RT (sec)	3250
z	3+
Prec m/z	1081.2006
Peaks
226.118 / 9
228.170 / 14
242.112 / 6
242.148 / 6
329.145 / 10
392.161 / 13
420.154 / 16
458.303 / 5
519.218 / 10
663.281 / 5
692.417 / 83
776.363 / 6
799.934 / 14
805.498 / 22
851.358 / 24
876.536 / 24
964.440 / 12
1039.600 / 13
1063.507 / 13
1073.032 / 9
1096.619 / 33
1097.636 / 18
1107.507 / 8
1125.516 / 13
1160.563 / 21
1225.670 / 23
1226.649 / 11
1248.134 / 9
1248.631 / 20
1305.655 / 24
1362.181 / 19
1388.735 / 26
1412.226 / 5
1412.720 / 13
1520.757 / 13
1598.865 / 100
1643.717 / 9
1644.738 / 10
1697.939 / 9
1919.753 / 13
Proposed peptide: TTGC[Carbamidomethyl]VLDSGDGVSH[Carbamidomethyl]TVPIYEGYALPHAVIR
P(correct): 25%
Not ruled out: TTGC[Carbamidomethyl]VLDSGD[Carbamidomethyl]GVSHTVPIYEGYALPHAVIR 10%
Localization is not certain.
Fragment ions for the first candidate: b(3)-H2O = 242.112 | internal GDGV = 329.145 | a(4) = 392.161 | b(4) = 420.154 | y(4) = 458.303 | b(5) = 519.218 | y(6) = 692.417 | y(14)++ = 799.934 | y(7) = 805.498 | y(8) = 876.536 | y(9) = 1039.600 | y(10) = 1096.619 | y(11) = 1225.670 | y(23)++ = 1248.134 | y(23)++ 13C = 1248.631 | y(24)++ = 1305.655 | y(25)++ = 1362.181 | y(12) = 1388.735 | y(14) = 1598.865 | b(16) = 1643.717 | y(15) = 1697.939

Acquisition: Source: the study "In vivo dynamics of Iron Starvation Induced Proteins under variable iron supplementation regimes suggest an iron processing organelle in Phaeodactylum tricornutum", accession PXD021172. Source organism: Phaeodactylum tricornutum. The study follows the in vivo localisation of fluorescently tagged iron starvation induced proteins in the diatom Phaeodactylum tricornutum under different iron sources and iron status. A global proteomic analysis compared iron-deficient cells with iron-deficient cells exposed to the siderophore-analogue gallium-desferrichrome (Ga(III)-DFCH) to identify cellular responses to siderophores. Recorded for this sample: material: cells. Digestion was done with trypsin. Run on Q Exactive Plus.